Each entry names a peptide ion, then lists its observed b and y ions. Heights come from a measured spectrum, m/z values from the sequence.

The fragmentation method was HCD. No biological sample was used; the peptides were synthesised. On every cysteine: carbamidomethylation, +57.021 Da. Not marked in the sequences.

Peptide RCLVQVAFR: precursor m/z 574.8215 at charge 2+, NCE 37
175.119[100] = y1
265.149[9] = b4 2+
317.139[6] = b2
322.187[9] = y2
329.179[12] = b5 2+
378.713[6] = b6 2+
393.224[9] = y3
430.223[9] = b3
492.293[9] = y4
529.292[32] = b4
620.352[18] = y5
657.350[50] = b5
719.420[26] = y6
756.419[29] = b6
827.456[47] = b7
832.504[35] = y7
974.524[18] = b8
992.535[50] = y8

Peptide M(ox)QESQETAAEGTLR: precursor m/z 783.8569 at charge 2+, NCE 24
175.119[13] = y1
276.101[100] = b2
288.203[13] = y2
389.251[6] = y3
405.144[78] = b3
446.272[60] = y4
492.176[27] = b4
538.273[1] = y10 2+
575.315[42] = y5
581.789[1] = y11 2+
620.234[19] = b5
646.352[61] = y6
710.339[4] = y13 2+
717.389[52] = y7
749.277[26] = b6
818.437[80] = y8
850.325[11] = b7
921.362[11] = b8
947.479[60] = y9
992.399[8] = b9
1075.538[36] = y10
1121.442[10] = b10
1162.570[82] = y11
1178.463[1] = b11
1279.511[2] = b12
1291.612[63] = y12
1392.595[2] = b13
1419.671[3] = y13

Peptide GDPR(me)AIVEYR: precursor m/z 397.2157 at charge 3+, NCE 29
173.056[10] = b2
175.119[8] = y1
283.650[1] = y4 2+
312.677[3] = b6 2+
338.182[30] = y2
460.769[2] = y7 2+
467.225[24] = y3
509.296[100] = y8 2+
511.262[2] = b5
566.293[20] = y4
624.346[3] = b6
679.377[2] = y5
750.414[4] = y6

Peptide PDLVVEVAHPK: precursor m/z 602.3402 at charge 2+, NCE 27
147.113[9] = y1
213.087[47] = b2
244.166[33] = y2
326.171[77] = b3
381.224[14] = y3
425.239[45] = b4
452.262[12] = y4
480.761[2] = b9 2+
496.300[16] = y9 2+
524.308[15] = b5
551.330[13] = y5
553.814[4] = y10 2+
653.350[7] = b6
680.373[45] = y6
752.419[4] = b7
779.441[100] = y7
823.456[9] = b8
878.509[43] = y8
960.515[16] = b9
991.594[25] = y9
1106.620[15] = y10

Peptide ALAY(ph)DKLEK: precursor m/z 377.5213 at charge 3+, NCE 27
147.113[23] = y1
185.128[15] = b2
276.155[8] = y2
389.239[10] = y3
438.199[24] = y6 2+
473.718[100] = y7 2+
517.334[8] = y4
530.260[12] = y8 2+
632.361[18] = y5
875.391[15] = y6
946.428[11] = y7

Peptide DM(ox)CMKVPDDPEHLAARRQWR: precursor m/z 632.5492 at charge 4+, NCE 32
175.119[2] = y1
263.070[6] = b2
398.564[14] = y9 3+
423.100[7] = b3
472.270[3] = y7 2+
473.929[100] = y11 3+
512.271[16] = y12 3+
528.812[4] = y8 2+
554.141[2] = b4
582.964[27] = y14 3+
597.342[9] = y9 2+
615.987[8] = y15 3+
658.685[3] = y16 3+
661.863[4] = y10 2+
682.236[1] = b5
702.366[5] = y17 3+
710.389[19] = y11 2+
755.709[5] = y18 3+
767.903[4] = y12 2+
781.304[5] = b6
825.416[2] = y13 2+
873.943[12] = y14 2+
923.477[2] = y15 2+
993.384[1] = b8
1108.411[2] = b9

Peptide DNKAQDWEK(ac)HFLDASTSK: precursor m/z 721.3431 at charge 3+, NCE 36
147.113[56] = y1
230.077[21] = b2
234.145[88] = y2
335.193[47] = y3
358.172[14] = b3
422.225[41] = y4
429.209[52] = b4
493.262[73] = y5
503.254[30] = y9 2+
557.268[16] = b5
588.306[24] = y10 2+
608.289[50] = y6
647.794[17] = b10 2+
652.828[4] = y11 2+
672.295[19] = b6
721.373[81] = y7
745.867[22] = y12 2+
803.381[21] = y13 2+
835.384[4] = b13 2+
867.410[12] = y14 2+
868.441[100] = y8
870.902[3] = b14 2+
902.929[25] = y15 2+
987.417[16] = b8
1005.500[68] = y9
1175.605[21] = y10
1304.648[11] = y11
1490.727[4] = y12

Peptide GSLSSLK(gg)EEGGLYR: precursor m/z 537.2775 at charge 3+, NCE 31
145.061[15] = b2
175.119[16] = y1
254.648[2] = y4 2+
258.145[6] = b3
283.158[2] = y5 2+
338.182[28] = y2
345.177[8] = b4
432.209[2] = b5
451.266[8] = y3
508.288[24] = y4
533.270[51] = y8 2+
545.293[4] = b6
565.309[100] = y5
589.812[33] = y9 2+
633.328[23] = y10 2+
676.844[43] = y11 2+
694.352[59] = y6
733.386[10] = y12 2+
787.431[4] = b7
823.394[71] = y7
916.473[3] = b8
1065.532[18] = y8

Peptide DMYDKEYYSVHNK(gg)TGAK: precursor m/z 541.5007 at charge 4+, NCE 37
147.113[49] = y1
218.150[15] = y2
247.075[29] = b2
275.171[35] = y3
327.134[10] = b5 2+
376.219[44] = y4
435.233[100] = y7 2+
484.767[19] = y8 2+
528.283[49] = y9 2+
546.946[17] = y13 3+
585.288[16] = y14 3+
609.815[60] = y10 2+
618.357[38] = y5
639.643[20] = y15 3+
683.323[5] = y16 3+
691.347[55] = y11 2+
732.400[93] = y6
755.868[37] = y12 2+
782.303[16] = b6
819.915[17] = y13 2+
869.459[77] = y7
877.429[17] = y14 2+
968.527[18] = y8
1055.559[32] = y9
1218.623[12] = y10
1381.686[7] = y11

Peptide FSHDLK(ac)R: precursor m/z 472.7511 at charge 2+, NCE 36
175.119[20] = y1
235.108[3] = b2
345.224[8] = y2
355.701[73] = y5 2+
372.167[2] = b3
399.217[25] = y6 2+
458.309[45] = y3
487.194[3] = b4
573.336[100] = y4
600.278[1] = b5
710.394[20] = y5
797.426[13] = y6

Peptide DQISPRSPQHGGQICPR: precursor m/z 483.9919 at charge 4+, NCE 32
175.119[6] = y1
244.093[43] = b2
272.172[24] = y2
357.177[3] = b3
432.202[24] = y3
462.727[26] = y8 2+
497.253[38] = y13 3+
526.264[100] = y14 3+
545.286[15] = y4
563.958[91] = y15 3+
573.786[4] = b10 2+
575.283[3] = y10 2+
618.799[3] = y11 2+
673.345[6] = y5
730.366[19] = y6
745.376[30] = y13 2+
787.388[58] = y7
788.892[18] = y14 2+
924.447[10] = y8